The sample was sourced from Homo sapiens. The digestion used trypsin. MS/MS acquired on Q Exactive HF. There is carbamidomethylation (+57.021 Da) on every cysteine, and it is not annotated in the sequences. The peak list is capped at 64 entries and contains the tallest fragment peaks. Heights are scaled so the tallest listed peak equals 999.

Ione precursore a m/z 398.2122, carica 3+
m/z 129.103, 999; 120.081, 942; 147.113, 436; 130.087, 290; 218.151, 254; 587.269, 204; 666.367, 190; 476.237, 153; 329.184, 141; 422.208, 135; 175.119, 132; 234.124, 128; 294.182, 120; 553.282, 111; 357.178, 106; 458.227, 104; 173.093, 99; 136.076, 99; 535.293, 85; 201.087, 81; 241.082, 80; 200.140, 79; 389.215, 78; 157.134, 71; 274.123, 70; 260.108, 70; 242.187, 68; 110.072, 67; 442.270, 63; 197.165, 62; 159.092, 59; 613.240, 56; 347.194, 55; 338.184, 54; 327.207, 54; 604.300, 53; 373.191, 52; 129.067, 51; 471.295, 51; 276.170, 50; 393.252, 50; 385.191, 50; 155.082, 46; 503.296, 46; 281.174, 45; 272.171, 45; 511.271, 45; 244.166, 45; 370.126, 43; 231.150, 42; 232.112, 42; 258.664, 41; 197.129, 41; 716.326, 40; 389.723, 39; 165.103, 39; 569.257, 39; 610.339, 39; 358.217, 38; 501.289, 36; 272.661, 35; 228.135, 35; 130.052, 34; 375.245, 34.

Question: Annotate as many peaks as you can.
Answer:
y1+ +K	147.113
y2+ +A	218.151
y3+ +E	347.194
y4+ +E	476.237
y5+ +Q	604.300
b2+ +LK	242.187
b4+ +AE	442.270
y1-H2O+	129.103
y1-NH3+	130.087
y2-H2O+	200.140
y3-H2O+	329.184
y4-H2O+	458.227
y5-NH3+	587.269
imm. F	120.081

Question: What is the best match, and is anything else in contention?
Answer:
#1 LKAEFQEEAK, firm, 99%